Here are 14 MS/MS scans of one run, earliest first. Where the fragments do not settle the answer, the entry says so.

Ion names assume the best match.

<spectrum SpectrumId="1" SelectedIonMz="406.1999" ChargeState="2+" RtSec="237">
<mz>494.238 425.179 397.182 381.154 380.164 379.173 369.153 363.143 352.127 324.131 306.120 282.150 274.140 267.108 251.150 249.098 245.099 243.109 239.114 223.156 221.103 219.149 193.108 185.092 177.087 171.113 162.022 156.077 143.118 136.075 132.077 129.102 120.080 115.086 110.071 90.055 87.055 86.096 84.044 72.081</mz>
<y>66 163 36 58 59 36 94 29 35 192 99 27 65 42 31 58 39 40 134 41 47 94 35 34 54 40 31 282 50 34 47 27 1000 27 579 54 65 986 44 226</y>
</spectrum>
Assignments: 84.044 is imm. E-H2O, 86.096 is imm. L/I, 90.055 is y1, 110.071 is imm. H, 143.118 is a2, 171.113 is b2, 177.087 is y2, 274.140 is y3, 282.150 is b3-H2O, 306.120 is GEH-H2O internal, 324.131 is GEH internal, 425.179 is GEHT internal, 494.238 is y5-H2O
Match: IGEHTPSA
Conf.: 30%
Neutral mass: 810.385 Da

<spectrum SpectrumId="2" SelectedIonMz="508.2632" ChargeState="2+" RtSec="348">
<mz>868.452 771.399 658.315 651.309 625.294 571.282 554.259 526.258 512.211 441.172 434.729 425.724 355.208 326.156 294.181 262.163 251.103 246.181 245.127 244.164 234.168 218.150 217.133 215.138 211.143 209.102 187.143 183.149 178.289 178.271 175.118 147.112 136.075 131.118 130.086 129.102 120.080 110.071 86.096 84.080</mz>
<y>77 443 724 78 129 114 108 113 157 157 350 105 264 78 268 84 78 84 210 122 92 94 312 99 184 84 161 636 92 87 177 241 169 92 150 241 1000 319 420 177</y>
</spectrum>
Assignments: 84.080 is imm. K-NH3, 86.096 is imm. L/I, 110.071 is imm. H, 120.080 is imm. F, 129.102 is y1-H2O, 130.086 is y1-NH3, 147.112 is y1, 183.149 is PL-CO internal, 209.102 is HA internal, 211.143 is PL internal, 217.133 is a2, 218.150 is y2, 245.127 is b2, 355.208 is y3, 425.724 is y8-H2O^2, 434.729 is y8^2, 441.172 is SSEH internal, 554.259 is y5-NH3, 571.282 is y5, 651.309 is PLSSEH internal, 658.315 is y6, 771.399 is y7, 868.452 is y8
Match: FPLSSEHAK
Conf.: 99%
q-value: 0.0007; Neutral mass: 1014.512 Da; Specificity: one end was not made by the enzyme

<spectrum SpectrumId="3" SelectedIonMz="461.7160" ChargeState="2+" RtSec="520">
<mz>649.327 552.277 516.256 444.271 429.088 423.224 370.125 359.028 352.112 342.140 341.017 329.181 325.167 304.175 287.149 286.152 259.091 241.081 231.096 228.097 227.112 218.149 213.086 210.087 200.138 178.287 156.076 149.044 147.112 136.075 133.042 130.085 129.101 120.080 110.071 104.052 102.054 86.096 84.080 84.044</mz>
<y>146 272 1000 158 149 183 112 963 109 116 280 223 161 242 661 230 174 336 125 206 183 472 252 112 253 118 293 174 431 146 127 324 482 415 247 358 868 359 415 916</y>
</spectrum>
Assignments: 86.096 is imm. L/I, 110.071 is imm. H, 156.076 is y1, 227.112 is y2, 325.167 is y6^2, 342.140 is y3, 552.277 is y5, 649.327 is y6
Match: DGTPPIDAH
Conf.: 85%
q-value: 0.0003; Neutral mass: 921.417 Da; Specificity: one end was not made by the enzyme

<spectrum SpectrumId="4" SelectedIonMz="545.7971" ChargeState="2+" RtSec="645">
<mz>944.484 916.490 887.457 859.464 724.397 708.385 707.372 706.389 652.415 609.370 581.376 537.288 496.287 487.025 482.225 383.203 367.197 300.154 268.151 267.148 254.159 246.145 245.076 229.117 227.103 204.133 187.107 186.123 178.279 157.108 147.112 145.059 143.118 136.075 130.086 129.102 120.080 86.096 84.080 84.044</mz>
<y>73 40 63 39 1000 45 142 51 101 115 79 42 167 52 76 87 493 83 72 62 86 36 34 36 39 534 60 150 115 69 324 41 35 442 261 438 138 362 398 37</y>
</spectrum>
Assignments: 84.044 is imm. E-H2O, 84.080 is imm. K-NH3, 86.096 is imm. L/I, 129.102 is y1-H2O, 130.086 is y1-NH3, 136.075 is imm. Y, 147.112 is y1, 186.123 is y2-H2O, 187.107 is y2-NH3, 204.133 is y2, 227.103 is PE internal, 229.117 is ID internal, 254.159 is b2, 367.197 is y3, 383.203 is b3, 482.225 is y4, 496.287 is b4, 537.288 is precursor-NH3^2, 581.376 is a5, 609.370 is b5, 706.389 is b6-H2O, 707.372 is b6-NH3, 708.385 is y6, 724.397 is b6, 859.464 is a7, 887.457 is b7, 916.490 is a8, 944.484 is b8
Match: RPELIDYGK
Conf.: 99%
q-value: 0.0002; Neutral mass: 1089.580 Da; Specificity: one end was not made by the enzyme

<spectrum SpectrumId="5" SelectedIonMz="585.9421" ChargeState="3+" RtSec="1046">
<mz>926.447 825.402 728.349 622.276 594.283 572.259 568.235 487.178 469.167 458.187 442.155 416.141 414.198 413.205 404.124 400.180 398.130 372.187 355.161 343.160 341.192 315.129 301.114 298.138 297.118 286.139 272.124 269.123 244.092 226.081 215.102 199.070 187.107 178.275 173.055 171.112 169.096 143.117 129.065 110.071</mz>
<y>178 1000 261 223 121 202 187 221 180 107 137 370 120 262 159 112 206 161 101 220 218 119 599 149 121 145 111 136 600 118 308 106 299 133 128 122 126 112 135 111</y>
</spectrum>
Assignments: 110.071 is imm. H, 187.107 is a2, 215.102 is b2, 341.192 is y3, 343.160 is VNE internal, 404.124 is NEC(+57.02) internal, 413.205 is y8^2, 458.187 is DVNE internal, 572.259 is y5, 622.276 is PGVC(+57.02)AH internal, 728.349 is y7, 825.402 is y8, 926.447 is y9
Match: VDVNEC(+57.02)LTPGVC(+57.02)AHGK
Conf.: 90%
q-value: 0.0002; Neutral mass: 1754.804 Da; Specificity: one end was not made by the enzyme

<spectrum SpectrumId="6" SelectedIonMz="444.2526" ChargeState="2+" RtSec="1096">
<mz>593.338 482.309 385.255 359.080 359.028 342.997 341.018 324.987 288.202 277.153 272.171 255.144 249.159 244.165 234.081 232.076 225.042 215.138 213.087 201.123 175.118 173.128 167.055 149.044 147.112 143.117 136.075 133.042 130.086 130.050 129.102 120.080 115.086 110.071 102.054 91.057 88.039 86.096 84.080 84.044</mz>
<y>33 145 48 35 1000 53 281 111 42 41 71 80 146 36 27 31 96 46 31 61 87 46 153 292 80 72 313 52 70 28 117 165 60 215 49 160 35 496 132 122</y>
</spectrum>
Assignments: 84.044 is imm. E-H2O, 86.096 is imm. L/I, 102.054 is imm. E, 136.075 is imm. Y, 175.118 is y1, 249.159 is a2, 255.144 is y2-NH3, 272.171 is y2, 277.153 is b2, 385.255 is y3, 482.309 is y4, 593.338 is y5-H2O
Match: YLEPLPR
Conf.: 85%
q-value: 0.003; Neutral mass: 886.491 Da; Specificity: one end was not made by the enzyme

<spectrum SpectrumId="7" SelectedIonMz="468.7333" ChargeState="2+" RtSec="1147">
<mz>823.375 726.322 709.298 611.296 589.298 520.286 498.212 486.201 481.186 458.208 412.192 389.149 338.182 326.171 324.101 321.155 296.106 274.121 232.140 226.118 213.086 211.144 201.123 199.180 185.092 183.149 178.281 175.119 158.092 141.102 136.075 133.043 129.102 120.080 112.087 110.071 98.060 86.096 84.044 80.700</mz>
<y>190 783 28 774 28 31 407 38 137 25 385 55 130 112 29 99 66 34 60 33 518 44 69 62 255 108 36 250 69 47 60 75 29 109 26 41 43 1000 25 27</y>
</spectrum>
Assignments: 86.096 is imm. L/I, 112.087 is imm. R-NH3, 133.043 is imm. C(cam), 136.075 is imm. Y, 158.092 is y1-NH3, 175.119 is y1, 183.149 is a2, 185.092 is PD-CO internal, 211.144 is b2, 213.086 is PD internal, 274.121 is IC(+57.02) internal, 296.106 is C(+57.02)Y-CO internal, 321.155 is y2-NH3, 324.101 is C(+57.02)Y internal, 326.171 is b3, 338.182 is y2, 389.149 is DIC(+57.02) internal, 412.192 is y6^2, 481.186 is y3-NH3, 486.201 is PDIC(+57.02) internal, 498.212 is y3, 611.296 is y4, 709.298 is y5-NH3, 726.322 is y5, 823.375 is y6
Match: LPDIC(+57.02)YR
Conf.: 99%
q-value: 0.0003; Neutral mass: 935.452 Da; Specificity: one end was not made by the enzyme

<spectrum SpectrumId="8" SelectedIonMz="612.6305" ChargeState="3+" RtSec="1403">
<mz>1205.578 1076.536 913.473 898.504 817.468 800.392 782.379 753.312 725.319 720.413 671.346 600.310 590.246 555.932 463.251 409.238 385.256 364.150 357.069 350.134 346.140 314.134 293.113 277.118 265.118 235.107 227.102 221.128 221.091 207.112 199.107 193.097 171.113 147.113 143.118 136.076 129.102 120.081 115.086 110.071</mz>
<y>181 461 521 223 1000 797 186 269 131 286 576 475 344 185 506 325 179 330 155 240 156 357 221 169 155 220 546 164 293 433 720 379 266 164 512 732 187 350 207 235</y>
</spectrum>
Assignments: 110.071 is imm. H, 120.081 is imm. F, 129.102 is y1-H2O, 136.076 is imm. Y, 143.118 is a2, 147.113 is y1, 171.113 is b2, 199.107 is PE-CO internal, 207.112 is SF-CO internal, 227.102 is PE internal, 235.107 is SF internal, 265.118 is EY-CO internal, 277.118 is FE internal, 293.113 is EY internal, 314.134 is PES internal, 346.140 is ESF-H2O internal, 364.150 is ESF internal, 463.251 is y5, 555.932 is y15^3, 590.246 is PESFE internal, 600.310 is y6, 671.346 is y7, 753.312 is PESFEY internal, 782.379 is y8-H2O, 800.392 is y8, 913.473 is y9, 1076.536 is y10, 1205.578 is y11
Match: VAPESFEYIEAHGTGTK
Conf.: 99%
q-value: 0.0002; Neutral mass: 1834.870 Da; Specificity: one end was not made by the enzyme

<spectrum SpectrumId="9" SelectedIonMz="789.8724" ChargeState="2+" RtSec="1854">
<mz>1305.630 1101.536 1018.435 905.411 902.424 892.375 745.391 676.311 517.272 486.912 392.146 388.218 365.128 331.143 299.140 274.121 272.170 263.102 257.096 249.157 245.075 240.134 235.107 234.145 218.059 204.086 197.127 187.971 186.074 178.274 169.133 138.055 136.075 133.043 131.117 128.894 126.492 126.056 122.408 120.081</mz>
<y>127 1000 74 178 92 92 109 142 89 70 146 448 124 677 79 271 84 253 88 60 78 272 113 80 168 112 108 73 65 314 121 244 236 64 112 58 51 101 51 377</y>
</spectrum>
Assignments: 120.081 is imm. F, 133.043 is imm. C(cam), 169.133 is PV-CO internal, 197.127 is PV internal, 218.059 is C(+57.02)G internal, 272.170 is y2, 274.121 is b2, 331.143 is b3, 365.128 is C(+57.02)GF internal, 517.272 is y5, 745.391 is y7, 905.411 is y8, 1101.536 is y10, 1305.630 is y12
Match: LC(+57.02)GFPVC(+57.02)EVGSTPR
Conf.: 99%
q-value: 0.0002; Neutral mass: 1577.730 Da; Specificity: one end was not made by the enzyme

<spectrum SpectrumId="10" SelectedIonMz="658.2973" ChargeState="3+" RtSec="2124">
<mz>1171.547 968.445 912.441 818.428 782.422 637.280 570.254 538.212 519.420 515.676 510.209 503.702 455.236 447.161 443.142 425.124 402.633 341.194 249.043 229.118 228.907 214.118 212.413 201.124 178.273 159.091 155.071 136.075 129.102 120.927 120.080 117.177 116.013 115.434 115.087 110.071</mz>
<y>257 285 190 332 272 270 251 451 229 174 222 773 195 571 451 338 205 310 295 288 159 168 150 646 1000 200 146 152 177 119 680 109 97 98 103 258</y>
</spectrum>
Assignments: 110.071 is imm. H, 129.102 is y1-H2O, 201.124 is a2, 229.118 is b2, 341.194 is y3, 455.236 is y4, 570.254 is y5, 782.422 is y7, 1171.547 is y10
Match: VEEDDTIMEELVDNHGK
Conf.: 90%
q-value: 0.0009; Neutral mass: 1971.870 Da; Specificity: one end was not made by the enzyme

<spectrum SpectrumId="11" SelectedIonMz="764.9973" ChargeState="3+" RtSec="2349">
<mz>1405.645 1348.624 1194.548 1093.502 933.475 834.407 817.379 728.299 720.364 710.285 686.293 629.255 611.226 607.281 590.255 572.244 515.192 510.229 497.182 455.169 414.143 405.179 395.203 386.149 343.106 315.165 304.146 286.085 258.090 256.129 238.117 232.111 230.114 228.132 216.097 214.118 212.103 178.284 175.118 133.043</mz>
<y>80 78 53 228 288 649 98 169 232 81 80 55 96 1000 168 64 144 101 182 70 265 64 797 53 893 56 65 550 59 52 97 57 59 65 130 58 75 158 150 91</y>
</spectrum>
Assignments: 133.043 is imm. C(cam), 175.118 is y1, 212.103 is GPG internal, 214.118 is NV internal, 216.097 is TN internal, 228.132 is NL internal, 230.114 is GAT internal, 238.117 is PGT-H2O internal, 256.129 is PGT internal, 258.090 is a3, 286.085 is b3, 304.146 is y5^2, 315.165 is TNV internal, 343.106 is b4, 386.149 is a5, 395.203 is y3, 414.143 is b5, 497.182 is b6-H2O, 510.229 is y4, 515.192 is b6, 590.255 is y5-NH3, 607.281 is y5, 611.226 is b7-H2O, 710.285 is b8-H2O, 720.364 is y6, 728.299 is b8, 817.379 is y7-NH3, 834.407 is y7, 933.475 is y8, 1093.502 is y9, 1194.548 is y10, 1348.624 is y12, 1405.645 is y13
Match: C(+39.99)AAGATNVC(+57.02)GPGTC(+57.02)VNLPDGYR
Conf.: 70%
Neutral mass: 2291.970 Da

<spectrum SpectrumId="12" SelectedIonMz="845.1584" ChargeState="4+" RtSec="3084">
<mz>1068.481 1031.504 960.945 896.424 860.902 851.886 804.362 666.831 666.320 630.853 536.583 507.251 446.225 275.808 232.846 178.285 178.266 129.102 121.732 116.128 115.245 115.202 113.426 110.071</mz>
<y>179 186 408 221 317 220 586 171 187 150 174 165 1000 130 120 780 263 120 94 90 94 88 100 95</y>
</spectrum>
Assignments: 110.071 is imm. H, 129.102 is y1-H2O, 446.225 is y4, 507.251 is y9-H2O^2, 666.320 is b12^2, 804.362 is b14^2, 860.902 is b15^2, 896.424 is b16^2, 960.945 is b17^2, 1031.504 is y9
Match: PLHTLMHGQGVC(+57.02)M(+15.99)ELAEIEAIQESLQPSDK
Conf.: 50%
Next best: PLHTLM(+15.99)HGQGVC(+57.02)MELAEIEAIQESLQPSDK (10%)
Localization is not certain.
Neutral mass: 3376.604 Da

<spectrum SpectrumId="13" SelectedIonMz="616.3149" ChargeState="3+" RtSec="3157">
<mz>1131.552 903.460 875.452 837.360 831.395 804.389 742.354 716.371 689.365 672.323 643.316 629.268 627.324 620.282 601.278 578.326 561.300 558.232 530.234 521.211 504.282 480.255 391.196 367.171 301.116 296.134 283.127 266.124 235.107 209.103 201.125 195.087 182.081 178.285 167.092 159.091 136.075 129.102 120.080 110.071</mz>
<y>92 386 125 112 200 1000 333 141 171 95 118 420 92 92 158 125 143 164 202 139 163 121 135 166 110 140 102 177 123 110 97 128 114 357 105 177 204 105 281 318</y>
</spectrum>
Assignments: 110.071 is imm. H, 120.080 is imm. F, 167.092 is GH-CO internal, 195.087 is GH internal, 209.103 is HA internal, 266.124 is GHA internal, 296.134 is TGH internal, 301.116 is GQD internal, 367.171 is TGHA internal, 391.196 is b3, 504.282 is b4, 561.300 is b5, 672.323 is y13^2, 689.365 is b6, 716.371 is y7, 804.389 is b7, 831.395 is y8, 903.460 is b8, 1131.552 is b10
Match: KFDLGQDVIDFTGHALA
Conf.: 99%
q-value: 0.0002; Neutral mass: 1845.923 Da; Specificity: one end was not made by the enzyme

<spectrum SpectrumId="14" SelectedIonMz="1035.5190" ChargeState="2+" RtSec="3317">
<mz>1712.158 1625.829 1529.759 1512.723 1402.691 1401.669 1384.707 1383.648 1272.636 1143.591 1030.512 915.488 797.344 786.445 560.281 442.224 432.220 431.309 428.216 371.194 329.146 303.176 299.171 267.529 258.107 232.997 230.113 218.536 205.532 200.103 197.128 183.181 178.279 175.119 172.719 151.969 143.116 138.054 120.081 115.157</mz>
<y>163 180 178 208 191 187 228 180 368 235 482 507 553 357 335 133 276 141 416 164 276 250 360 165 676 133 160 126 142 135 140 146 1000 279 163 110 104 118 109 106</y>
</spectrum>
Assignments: 143.116 is a2, 175.119 is y1, 200.103 is AQ internal, 230.113 is QE-CO internal, 258.107 is QE internal, 299.171 is b3, 303.176 is y2, 329.146 is AQE internal, 371.194 is QEI internal, 428.216 is b4, 432.220 is y3, 560.281 is y4, 786.445 is y6, 915.488 is y7, 1030.512 is y8, 1143.591 is y9, 1272.636 is y10, 1383.648 is y11-H2O, 1401.669 is y11, 1512.723 is y12-NH3, 1529.759 is y12, 1625.829 is y13-NH3
Match: VAQEIQEEIDELLQEQR
Conf.: 99%
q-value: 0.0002; Neutral mass: 2069.023 Da; Specificity: one end was not made by the enzyme

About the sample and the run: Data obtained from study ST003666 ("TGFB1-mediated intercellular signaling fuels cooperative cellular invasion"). The sample was prepared from Homo sapiens. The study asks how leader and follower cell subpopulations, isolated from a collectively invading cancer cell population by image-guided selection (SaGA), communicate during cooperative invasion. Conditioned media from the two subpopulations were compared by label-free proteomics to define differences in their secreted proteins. Sample conditions: material: conditioned medium; strain: follower subpopulation. The digesting enzyme was trypsin. Instrument = Thermo Orbitrap Fusion Lumos Tribrid; fragmentation = HCD.